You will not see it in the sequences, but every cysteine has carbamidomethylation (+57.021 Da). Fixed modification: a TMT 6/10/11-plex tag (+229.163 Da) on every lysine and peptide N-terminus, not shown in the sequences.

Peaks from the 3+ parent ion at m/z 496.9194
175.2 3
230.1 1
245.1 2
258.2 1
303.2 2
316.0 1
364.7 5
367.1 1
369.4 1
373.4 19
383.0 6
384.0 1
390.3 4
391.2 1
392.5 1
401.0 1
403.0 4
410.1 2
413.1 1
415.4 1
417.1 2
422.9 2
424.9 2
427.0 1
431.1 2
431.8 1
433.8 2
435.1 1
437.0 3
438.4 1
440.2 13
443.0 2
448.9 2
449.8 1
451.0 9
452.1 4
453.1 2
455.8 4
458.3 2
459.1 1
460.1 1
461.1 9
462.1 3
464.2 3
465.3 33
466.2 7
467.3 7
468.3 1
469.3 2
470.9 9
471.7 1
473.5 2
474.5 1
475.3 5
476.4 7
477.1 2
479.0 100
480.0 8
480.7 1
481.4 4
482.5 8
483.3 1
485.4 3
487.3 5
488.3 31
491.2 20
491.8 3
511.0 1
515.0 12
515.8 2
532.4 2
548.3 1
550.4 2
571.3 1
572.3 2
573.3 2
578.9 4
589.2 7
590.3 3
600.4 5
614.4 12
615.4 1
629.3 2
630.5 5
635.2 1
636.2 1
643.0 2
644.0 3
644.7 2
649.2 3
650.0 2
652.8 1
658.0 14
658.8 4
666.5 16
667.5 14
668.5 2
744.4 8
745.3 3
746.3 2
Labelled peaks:
* 175.2 = y1
* 373.4 = y8(2+)
* 440.2 = b4-H2O
* 451.0 = b9(2+)
* 461.1 = y5
* 462.1 = y5 isotope
* 479.0 = b10(2+)
* 491.2 = precursor-H2O(3+)
* 515.0 = b11(2+) or b5
* 589.2 = y7
* 590.3 = y7 isotope
* 614.4 = b14(2+)
* 658.0 = b15(2+)
* 744.4 = b8
Possible peptides: {"GGGGGGGDRGAAGASR": 0.99}
Mods: only the fixed ones | Molecular formula: C54[13C]4H98N23[15N]O22 | Precursor mass error: -1.9 ppm | Bonds covered: 6 of 15 | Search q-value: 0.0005 | Specificity: one end was not made by the enzyme

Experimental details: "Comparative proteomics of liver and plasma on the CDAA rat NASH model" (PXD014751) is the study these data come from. Species: Rattus norvegicus. Experimental condition: strain: Han Wistar (RjHan:WI); time: 12 weeks on diet; diet: CDAA and CSAA animals mixed in one TMT plex. Proteins were proteolysed with trypsin. MS instrument: Orbitrap Fusion Lumos | fragmentation: CID. Expect fragment mass errors of up to 0.5 m/z.